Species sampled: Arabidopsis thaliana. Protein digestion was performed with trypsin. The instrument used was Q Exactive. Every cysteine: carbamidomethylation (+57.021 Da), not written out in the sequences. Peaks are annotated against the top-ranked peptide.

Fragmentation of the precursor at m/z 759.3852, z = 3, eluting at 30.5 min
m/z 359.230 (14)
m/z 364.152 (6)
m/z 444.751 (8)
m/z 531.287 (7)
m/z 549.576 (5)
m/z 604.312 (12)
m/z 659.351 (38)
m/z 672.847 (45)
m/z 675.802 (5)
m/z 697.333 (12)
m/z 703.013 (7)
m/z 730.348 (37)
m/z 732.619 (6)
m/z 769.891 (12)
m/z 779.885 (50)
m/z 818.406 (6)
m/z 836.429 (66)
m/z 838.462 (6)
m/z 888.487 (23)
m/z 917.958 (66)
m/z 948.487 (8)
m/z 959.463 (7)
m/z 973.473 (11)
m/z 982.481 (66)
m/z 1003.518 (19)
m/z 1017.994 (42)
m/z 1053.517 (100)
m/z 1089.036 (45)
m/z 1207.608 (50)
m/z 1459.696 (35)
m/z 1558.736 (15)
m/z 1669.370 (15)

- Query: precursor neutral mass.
  The expression (m/z − 1.00728) × 3 evaluates to 2275.134 Da.

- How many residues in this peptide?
  The peptide is 22 residues long.

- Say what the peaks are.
  531.29 y5, 659.35 y7, 888.49 y9, 444.75 y9^2+, 1003.52 y10, 1207.61 y12, 604.31 y12^2+, 672.85 y13^2+, 1459.70 y14, 730.35 y14^2+, 1558.74 y15, 779.89 y15^2+, 836.43 y16^2+, 917.96 y17^2+, 982.48 y18^2+, 1017.99 y19^2+, 1053.52 y20^2+, 1089.04 y21^2+, 959.46 b19^2+, 973.47 y18-H2O^2+, 364.15 int(AEY)

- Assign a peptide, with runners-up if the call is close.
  {"VAAAEYIVDHGFDTKGAGDLAR": "very strong"}

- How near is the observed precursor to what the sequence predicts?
  The computed m/z is 759.3817; the error is therefore +4.6 ppm.

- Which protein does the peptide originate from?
  Rubisco accumulation factor 1.1, chloroplastic (RAF1.1, Q9LKR8), residues 165 to 186; the same sequence is also encoded elsewhere (other genes: 3).

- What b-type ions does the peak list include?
  b19.